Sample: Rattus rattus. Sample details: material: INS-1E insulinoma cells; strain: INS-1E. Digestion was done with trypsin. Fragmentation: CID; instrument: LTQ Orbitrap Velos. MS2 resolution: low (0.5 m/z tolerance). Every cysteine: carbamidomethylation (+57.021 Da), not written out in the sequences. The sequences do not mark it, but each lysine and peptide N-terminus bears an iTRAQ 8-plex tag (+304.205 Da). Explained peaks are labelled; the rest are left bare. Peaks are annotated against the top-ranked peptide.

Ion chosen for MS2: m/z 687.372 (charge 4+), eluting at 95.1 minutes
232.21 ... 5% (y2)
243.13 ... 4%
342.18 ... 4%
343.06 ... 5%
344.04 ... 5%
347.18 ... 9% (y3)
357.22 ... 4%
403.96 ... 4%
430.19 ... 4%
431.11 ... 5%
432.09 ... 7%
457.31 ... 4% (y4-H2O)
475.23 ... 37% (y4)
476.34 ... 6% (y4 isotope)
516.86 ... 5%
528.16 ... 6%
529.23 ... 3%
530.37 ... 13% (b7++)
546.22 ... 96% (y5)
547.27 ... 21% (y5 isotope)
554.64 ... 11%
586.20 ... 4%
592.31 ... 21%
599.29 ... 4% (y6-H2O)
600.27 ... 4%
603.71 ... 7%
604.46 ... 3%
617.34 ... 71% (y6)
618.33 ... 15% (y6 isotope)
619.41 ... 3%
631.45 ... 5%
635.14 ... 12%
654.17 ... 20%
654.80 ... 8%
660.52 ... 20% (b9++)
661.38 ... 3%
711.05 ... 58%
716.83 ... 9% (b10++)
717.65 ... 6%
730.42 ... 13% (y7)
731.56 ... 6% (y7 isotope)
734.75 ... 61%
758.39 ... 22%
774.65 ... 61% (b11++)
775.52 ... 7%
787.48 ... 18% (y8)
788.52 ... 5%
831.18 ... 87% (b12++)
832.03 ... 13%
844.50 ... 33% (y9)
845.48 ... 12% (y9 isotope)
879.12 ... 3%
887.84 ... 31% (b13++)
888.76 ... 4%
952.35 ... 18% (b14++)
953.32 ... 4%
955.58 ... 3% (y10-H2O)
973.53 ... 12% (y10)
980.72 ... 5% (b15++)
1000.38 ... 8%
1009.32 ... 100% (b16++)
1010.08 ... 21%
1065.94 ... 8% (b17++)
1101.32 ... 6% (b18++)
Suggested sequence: RTDEPGVFILDLLEGGLAAQDGR
Posterior probability: 0.99
Not ruled out: nothing close
Molecular formula: C113[13C]7H196N33[15N]O39 | Calculated mass: 2745.4604 Da | Share of listed intensity explained: 66% | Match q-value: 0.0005 | Observed mass: 2745.459 Da | Residues whose order the peaks leave open: R1-V7, F8-I9, G22-R23